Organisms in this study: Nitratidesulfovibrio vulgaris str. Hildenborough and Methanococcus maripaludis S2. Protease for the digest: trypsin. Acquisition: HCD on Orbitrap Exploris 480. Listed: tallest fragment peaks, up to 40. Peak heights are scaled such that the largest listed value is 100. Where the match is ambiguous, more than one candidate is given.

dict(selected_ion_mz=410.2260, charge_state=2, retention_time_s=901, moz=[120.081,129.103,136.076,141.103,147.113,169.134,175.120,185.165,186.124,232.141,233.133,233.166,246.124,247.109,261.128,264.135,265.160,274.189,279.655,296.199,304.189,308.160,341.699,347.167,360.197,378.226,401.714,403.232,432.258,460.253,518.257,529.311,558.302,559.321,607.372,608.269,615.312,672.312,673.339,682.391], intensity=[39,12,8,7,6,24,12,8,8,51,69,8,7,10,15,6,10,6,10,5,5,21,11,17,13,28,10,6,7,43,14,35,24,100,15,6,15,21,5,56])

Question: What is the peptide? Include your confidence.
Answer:
1. M[Oxidation]IVIDGR (very high)

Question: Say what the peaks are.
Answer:
- y1, 175.12
- y2, 232.14
- y3, 347.17
- y4, 460.25
- y5, 559.32
- b2, 261.13
- b3, 360.20
- b3-CH4SO, 296.20
- a2, 233.13
- precursor-CH4SO^2, 378.23
- precursor-NH3^2, 401.71

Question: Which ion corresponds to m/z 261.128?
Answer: The peak at m/z 261.128 belongs to b2, i.e. the first 2 residues (MI), charge 1+.

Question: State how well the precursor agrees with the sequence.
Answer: The m/z calculates to 410.2233, so the error is +6.6 ppm.

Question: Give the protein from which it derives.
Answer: Uncharacterized protein (DVU_0410, Q72F08, Nitratidesulfovibrio vulgaris), residues 1 to 7.